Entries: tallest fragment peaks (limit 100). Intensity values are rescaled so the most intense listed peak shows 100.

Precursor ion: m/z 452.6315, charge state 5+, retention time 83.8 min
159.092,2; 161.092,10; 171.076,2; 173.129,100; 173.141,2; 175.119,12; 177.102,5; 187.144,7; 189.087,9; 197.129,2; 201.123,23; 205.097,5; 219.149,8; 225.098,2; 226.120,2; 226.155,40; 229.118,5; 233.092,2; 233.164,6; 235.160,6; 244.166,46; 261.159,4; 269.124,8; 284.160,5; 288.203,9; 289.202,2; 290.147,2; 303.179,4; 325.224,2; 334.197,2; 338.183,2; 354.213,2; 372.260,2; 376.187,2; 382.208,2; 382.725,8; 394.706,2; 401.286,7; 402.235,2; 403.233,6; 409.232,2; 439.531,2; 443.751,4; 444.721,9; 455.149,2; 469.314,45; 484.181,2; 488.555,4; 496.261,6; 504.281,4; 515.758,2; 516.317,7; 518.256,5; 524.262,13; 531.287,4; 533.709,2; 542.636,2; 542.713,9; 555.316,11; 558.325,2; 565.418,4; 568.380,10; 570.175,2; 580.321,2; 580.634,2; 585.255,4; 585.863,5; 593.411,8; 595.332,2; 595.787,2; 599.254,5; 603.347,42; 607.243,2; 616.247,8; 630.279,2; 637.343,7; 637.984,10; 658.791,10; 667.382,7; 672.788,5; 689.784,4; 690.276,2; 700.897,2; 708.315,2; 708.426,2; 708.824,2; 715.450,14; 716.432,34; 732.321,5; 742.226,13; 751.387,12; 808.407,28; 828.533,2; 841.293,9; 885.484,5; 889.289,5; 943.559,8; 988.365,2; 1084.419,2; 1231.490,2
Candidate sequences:
1) SLFGDDSHDDVKDIFVPKPK: confident, 99%
PTMs: none | Elemental formula: C102H155N25O33 | Precursor error: -0.4 ppm | Explained intensity: 42% | Cleavages seen: 12 of 19 | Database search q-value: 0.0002 | Species: Nematostella vectensis
Fragment matches: 244.166 (y2), 372.260 (y3), 469.314 (y4), 235.160 (y4(2+)), 568.380 (y5), 715.450 (y6), 828.533 (y7), 943.559 (y8), 585.863 (y10(2+)), 700.897 (y12(2+)), 580.634 (y15(3+)), 637.984 (y17(3+)), 201.123 (b2), 658.791 (b12(2+)), 439.531 (b12(3+)), 226.155 (y2-H2O), 173.129 (a2), 325.224 (int(VPK)), 376.187 (int(DIF)), 455.149 (int(DDSH)), 504.281 (int(KDIF))

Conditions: The sample was obtained from Nematostella vectensis. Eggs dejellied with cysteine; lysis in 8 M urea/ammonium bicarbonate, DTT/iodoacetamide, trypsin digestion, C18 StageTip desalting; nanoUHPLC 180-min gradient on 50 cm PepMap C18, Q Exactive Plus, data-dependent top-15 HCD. Digest: trypsin. These are HCD spectra.